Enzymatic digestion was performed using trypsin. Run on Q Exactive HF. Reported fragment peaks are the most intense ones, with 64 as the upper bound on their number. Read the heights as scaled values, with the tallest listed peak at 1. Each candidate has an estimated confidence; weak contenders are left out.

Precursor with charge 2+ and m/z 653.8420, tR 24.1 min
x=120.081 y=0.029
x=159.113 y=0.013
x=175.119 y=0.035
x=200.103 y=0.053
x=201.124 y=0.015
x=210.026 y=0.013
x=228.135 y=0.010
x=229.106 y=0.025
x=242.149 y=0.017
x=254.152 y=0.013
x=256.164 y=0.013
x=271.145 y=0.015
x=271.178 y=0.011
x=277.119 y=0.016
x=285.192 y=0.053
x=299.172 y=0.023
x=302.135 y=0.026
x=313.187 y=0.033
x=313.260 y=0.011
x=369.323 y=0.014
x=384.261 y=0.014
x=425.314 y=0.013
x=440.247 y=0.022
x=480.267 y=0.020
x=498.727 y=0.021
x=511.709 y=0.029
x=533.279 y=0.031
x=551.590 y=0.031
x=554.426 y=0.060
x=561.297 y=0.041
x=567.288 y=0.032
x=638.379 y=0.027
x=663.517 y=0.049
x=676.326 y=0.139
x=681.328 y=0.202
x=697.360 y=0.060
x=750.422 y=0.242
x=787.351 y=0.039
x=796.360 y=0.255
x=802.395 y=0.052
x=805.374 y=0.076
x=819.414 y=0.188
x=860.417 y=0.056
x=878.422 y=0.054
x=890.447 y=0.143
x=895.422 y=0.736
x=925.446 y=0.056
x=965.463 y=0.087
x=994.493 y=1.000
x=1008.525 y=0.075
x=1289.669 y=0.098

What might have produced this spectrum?
- AGAIVVDNSSAFR, probability 0.99

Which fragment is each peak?
- 120.081: Imm-F
- 175.119: y1
- 200.103: b3
- 242.149: internal-GAI
- 285.192: a4
- 313.187: b4
- 567.288: y5
- 681.328: y6
- 796.360: y7
- 895.422: y8
- 994.493: y9

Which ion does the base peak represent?
Peak at m/z 994.493, assigned y9: the last 9 residues (VVDNSSAFR), charge 1+.

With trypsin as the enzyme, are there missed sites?
No missed cleavages.

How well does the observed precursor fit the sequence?
Computed m/z 653.8411, giving +1.3 ppm error.

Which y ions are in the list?
y1, y5, y6, y7, y8 and y9.